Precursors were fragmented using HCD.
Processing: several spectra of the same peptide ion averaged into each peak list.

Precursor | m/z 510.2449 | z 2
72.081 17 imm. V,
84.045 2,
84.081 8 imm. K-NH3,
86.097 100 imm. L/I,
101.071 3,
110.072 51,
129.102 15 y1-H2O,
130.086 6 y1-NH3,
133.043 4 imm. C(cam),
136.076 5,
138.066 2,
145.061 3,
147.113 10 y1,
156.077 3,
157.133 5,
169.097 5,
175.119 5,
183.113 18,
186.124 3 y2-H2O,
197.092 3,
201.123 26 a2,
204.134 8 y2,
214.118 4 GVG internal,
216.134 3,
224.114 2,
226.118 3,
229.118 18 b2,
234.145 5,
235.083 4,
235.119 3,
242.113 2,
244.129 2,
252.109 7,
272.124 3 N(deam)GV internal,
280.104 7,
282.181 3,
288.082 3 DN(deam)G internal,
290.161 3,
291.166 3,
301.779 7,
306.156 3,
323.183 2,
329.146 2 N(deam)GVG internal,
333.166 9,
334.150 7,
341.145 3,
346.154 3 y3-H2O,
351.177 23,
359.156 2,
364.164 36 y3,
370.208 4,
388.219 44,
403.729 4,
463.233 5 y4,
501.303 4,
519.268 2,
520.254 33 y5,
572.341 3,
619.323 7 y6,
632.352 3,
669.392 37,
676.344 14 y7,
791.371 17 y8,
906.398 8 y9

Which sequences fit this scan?
LDN(deam)GVGVC(cam)GK
Confidence in the match: 99%